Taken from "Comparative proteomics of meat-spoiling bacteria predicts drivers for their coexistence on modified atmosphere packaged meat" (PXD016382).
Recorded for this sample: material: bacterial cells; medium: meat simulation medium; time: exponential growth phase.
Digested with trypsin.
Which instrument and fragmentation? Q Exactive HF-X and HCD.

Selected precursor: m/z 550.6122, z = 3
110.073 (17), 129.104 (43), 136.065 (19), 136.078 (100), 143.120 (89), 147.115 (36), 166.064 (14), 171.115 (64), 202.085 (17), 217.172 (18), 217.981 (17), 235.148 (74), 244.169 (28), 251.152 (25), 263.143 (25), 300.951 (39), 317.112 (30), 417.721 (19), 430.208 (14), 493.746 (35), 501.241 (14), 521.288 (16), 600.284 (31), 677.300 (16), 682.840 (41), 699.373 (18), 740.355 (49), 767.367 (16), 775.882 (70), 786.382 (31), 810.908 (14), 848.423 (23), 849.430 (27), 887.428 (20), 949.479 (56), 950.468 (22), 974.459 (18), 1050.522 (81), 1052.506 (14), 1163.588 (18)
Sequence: VADSNITTTQNDKDK
Confidence in the match: 99%
Other contenders: none
PTMs: none
Chemical formula: C66H112N20O29
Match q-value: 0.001
Fragment ions:
mz,ion
147.12,y1
848.42,y7
949.48,y8
1050.52,y9
1163.59,y10
682.84,y12(2+)
740.36,y13(2+)
775.88,y14(2+)
171.12,b2
129.10,y1-H2O
767.37,y14-NH3(2+)
143.12,a2
317.11,DSN internal